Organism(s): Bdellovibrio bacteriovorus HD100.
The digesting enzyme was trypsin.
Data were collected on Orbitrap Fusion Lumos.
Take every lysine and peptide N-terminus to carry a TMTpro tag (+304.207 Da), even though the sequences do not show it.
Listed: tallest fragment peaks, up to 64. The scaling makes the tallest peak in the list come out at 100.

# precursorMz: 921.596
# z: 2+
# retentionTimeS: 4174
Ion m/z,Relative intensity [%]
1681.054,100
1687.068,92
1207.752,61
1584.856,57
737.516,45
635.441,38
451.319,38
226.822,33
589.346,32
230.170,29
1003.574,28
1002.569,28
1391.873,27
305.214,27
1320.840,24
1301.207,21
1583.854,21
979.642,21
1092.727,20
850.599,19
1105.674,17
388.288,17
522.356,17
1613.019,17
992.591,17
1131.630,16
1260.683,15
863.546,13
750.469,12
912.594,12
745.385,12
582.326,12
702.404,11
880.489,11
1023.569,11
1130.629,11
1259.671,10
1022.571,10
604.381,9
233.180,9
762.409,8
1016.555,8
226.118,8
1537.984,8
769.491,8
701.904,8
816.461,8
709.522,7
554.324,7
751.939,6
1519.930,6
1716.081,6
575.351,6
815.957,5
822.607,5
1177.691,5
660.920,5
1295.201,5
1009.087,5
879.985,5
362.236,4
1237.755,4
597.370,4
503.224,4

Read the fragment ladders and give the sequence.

Precursor neutral mass is 1841.177 Da (m/z 921.596, charge state 2+).

y ions: C-terminus first, starting mass water plus a proton (19.018):
y1 451.319: +432.301 = K(+304.21)
y2 522.356: +71.037 = A
y3 635.441: +113.085 = L/I
y4 750.469: +115.028 = D
y5 863.546: +113.077 = L/I
y6 992.591: +129.045 = E
y7 1105.674: +113.083 = L/I
Going from the last y ion to the whole peptide (MH+): 736.51 = K(+304.21) with the terminal +304.21

b-ion ladder, read starting at the N-terminus, from a single proton (1.007):
b1 737.516: +736.509 = K(+304.21) with the terminal +304.21
b2 850.599: +113.083 = L/I
b3 979.642: +129.043 = E
b4 1092.727: +113.085 = L/I
b5 1207.752: +115.025 = D
b6 1320.840: +113.088 = L/I
b7 1391.873: +71.033 = A
MH+ less water exceeds the last b ion by 432.30, corresponding to K(+304.21)

So the match is KIELDLAK, and its mass works out to 1841.181 Da. The masses do not tell L from I, so that choice is not read from the ladders.

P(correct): 0.99
Explained peaks:
b5 1207.75
b1 737.52
y3 635.44
y1 451.32
b7 1391.87
tag ion 305.21
b6 1320.84
b3 979.64
b4 1092.73
b2 850.60
y7 1105.67
y2 522.36
y6 992.59
y5 863.55
y4 750.47
prec-H2O++ 912.59
b5++ 604.38
a1 709.52
a2 822.61
b6++ 660.92